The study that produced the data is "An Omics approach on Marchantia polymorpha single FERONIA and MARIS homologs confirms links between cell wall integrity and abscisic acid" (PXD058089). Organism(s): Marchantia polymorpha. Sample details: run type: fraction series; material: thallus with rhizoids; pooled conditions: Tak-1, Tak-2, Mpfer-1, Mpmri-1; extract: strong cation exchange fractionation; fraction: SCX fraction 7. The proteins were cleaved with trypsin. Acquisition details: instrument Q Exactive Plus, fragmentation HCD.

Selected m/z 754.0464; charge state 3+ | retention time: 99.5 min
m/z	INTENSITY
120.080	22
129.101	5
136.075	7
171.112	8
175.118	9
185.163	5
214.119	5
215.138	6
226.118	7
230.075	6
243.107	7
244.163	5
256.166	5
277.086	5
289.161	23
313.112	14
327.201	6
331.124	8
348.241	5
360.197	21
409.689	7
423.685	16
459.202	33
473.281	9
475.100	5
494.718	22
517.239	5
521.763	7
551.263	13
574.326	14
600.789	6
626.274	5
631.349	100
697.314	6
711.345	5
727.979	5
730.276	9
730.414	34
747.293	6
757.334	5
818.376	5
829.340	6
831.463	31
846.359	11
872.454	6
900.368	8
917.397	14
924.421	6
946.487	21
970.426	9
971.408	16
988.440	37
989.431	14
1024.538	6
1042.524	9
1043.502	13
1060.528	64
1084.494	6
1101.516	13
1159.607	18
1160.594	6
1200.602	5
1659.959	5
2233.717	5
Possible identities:
#1 QNLDM[Oxidation]EVAALVNDTVGTLAGGR [very strong]
Modified residues: oxidation on M5
Chemical formula: C93H158N28O35S
Theoretical neutral mass: 2259.1165 Da
Precursor mass error: +0.4 ppm
Explained intensity: 70%
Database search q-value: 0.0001
Stretches of unproven order: Q1-N2, L3-E6
Fragment matches:
VA internal 171.112
y1 175.118
VN internal 214.119
TL internal 215.138
ND internal 230.075
b2 243.107
AAL internal 256.166
M[Oxidation]E internal 277.086
y3 289.161
NDT-H2O internal 313.112
LVN internal 327.201
NDT internal 331.124
y4 360.197
y5 473.281
y11-H2O^2 521.763
y6 574.326
y7 631.349
b6-NH3 730.276
y8 730.414
b6 747.293
b7-NH3 829.340
y9 831.463
b7 846.359
b8-NH3 900.368
b8 917.397
y10 946.487
b9-H2O 970.426
b9-NH3 971.408
b9 988.440
y11-H2O 1042.524
y11-NH3 1043.502
y11 1060.528
b10-NH3 1084.494
b10 1101.516
y12 1159.607